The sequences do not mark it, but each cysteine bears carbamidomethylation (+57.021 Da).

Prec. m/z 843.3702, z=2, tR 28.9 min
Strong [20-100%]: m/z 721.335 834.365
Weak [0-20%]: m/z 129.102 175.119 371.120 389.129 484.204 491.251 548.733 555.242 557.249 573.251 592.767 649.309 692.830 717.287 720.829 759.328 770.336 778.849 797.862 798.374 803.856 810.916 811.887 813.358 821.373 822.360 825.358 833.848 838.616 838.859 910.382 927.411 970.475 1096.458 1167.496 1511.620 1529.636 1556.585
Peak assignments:
y1	175.119
b4-H2O	371.120
b4	389.129
b5-H2O	484.204
y3	491.251
y8-NH3 2+	548.733
b6-H2O	555.242
y8 2+	557.249
b6	573.251
y9 2+	592.767
y10 2+	649.309
y11 2+	692.830
y12 2+	721.335
b7	759.328
y13-NH3 2+	770.336
y13 2+	778.849
p-H2O 2+	834.365
y7-NH3	910.382
y7	927.411
y8-NH3	1096.458
y9-NH3	1167.496
b13	1511.620
Candidate sequences:
* EDGSIAWGSYECRR: confident, 99%
Modifications: only the fixed ones
Monoisotopic mass: 1684.7264 Da
Share of listed intensity explained: 86%
Residues the ladder does not order: G8-E11, C12-R13

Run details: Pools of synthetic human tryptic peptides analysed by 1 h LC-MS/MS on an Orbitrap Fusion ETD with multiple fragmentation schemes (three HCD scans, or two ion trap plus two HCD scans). Sample details: run type: standard. Which fragmentation method? HCD. These are synthetic peptides, not a digest.